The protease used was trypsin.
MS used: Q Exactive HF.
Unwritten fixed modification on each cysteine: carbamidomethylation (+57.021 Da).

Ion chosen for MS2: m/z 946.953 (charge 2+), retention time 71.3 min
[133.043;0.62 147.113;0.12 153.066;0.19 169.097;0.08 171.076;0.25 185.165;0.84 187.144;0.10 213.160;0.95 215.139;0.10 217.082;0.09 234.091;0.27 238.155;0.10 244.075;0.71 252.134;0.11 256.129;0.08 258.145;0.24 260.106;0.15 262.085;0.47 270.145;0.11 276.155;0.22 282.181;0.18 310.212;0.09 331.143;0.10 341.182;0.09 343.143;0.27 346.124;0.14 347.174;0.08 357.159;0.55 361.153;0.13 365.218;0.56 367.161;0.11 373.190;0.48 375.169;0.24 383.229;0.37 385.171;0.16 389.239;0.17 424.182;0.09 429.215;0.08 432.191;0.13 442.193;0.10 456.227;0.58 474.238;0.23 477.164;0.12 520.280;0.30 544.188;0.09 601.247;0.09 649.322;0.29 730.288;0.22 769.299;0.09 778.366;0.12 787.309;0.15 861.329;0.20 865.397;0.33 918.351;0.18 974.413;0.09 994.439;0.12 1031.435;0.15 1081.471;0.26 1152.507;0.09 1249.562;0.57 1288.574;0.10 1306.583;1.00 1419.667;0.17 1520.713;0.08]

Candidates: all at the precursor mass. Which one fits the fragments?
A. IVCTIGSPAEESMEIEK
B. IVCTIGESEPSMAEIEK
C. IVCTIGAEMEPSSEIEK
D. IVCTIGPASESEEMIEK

D

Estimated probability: 0.99
Marked peaks:
147.113  y1+ +K
276.155  y2+ +E
389.239  y3+ +I
520.280  y4+ +M
649.322  y5+ +E
778.366  y6+ +E
865.397  y7+ +S
994.439  y8+ +E
1081.471  y9+ +S
1152.507  y10+ +A
1249.562  y11+ +P
1306.583  y12+ +G
1419.667  y13+ +I
1520.713  y14+ +T
213.160  b2+ +IV
373.190  b3+ +C
474.238  b4+ +T
258.145  y2-H2O+
1288.574  y12-H2O+
456.227  b4-H2O+
185.165  a2+
169.097  int. PA
187.144  int. TI-CO
215.139  int. TI
217.082  int. SE
234.091  int. CT-CO
244.075  int. CT-H2O
256.129  int. PAS
260.106  int. VC
262.085  int. CT
343.143  int. VCT-H2O
346.124  int. ESE
357.159  int. CTI-H2O
361.153  int. VCT
375.169  int. CTI
385.171  int. PASE
432.191  int. CTIG
477.164  int. SEEM
601.247  int. PASESE
133.043  imm(C(cam))